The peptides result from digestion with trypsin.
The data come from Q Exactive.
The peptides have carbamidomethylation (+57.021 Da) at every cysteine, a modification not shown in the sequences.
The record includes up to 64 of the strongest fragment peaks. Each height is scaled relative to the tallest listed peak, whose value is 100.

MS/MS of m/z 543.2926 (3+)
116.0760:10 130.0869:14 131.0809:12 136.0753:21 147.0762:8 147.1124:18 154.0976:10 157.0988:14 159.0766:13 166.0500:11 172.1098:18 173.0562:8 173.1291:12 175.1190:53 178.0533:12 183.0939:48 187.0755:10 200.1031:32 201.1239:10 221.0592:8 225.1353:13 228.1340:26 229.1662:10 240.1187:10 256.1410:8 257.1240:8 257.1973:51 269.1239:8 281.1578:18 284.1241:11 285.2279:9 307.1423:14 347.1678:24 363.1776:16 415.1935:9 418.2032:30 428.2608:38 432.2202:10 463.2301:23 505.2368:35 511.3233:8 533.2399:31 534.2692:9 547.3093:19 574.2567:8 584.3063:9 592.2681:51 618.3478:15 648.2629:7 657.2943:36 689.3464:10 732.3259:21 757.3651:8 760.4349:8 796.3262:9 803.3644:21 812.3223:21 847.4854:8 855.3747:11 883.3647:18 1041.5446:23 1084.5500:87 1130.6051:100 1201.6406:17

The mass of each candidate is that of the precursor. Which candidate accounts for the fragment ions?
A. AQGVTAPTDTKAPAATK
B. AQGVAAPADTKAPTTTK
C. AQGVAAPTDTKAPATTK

B. Matched b and y fragment ions: 3 for A, 8 for B and 5 for C.

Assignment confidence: high
Ions assigned: y11 at 1130.6051, b2 at 200.1031, y5 at 547.3093, a2 at 172.1098, y1 at 147.1124, y12 at 1201.6406, y6 at 618.3478, y1-NH3 at 130.0869, y8 at 847.4854, b3 at 257.1240